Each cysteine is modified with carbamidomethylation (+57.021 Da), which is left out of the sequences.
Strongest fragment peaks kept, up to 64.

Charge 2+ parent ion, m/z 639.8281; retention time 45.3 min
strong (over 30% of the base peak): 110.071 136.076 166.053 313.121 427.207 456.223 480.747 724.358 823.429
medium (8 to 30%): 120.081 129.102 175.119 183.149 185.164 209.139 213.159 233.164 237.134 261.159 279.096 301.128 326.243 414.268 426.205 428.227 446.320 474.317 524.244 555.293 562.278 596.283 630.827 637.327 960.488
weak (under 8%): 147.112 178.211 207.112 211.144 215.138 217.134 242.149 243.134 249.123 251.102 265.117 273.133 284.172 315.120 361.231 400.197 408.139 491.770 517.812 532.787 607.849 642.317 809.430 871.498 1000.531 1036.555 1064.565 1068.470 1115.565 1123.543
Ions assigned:
ion	m/z
H immonium	110.07
F immonium	120.08
Y immonium	136.08
y(1)	175.12
int HV-CO	209.14
int HV	237.13
int YH-CO	273.13
int YH	301.13
int YHV	400.20
a(3)	428.23
b(3)	456.22
y(8)++	480.75
y(4)	524.24
b(4)	555.29
y(9)++	562.28
p-H2O++	630.83
y(5)	637.33
b(5)	642.32
y(6)	724.36
y(7)	823.43
y(8)	960.49
y(9)	1123.54
Candidate: [Acetyl]-LYHVSISFDR
How sure: probable
Modifications: acetylation on the N-terminus; Formula: C59H87N15O17; Calculated monoisotopic mass: 1277.6404 Da; Precursor mass error: +0.9 ppm; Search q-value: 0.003

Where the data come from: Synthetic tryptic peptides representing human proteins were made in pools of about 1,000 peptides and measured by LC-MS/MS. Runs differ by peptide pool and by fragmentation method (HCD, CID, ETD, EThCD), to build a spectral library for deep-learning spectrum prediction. Experimental condition: run type: standard; material: synthetic tryptic peptide pool. Instrument used: Orbitrap Fusion ETD. Fragmentation used: HCD. No biological sample was used; the peptides were synthesised.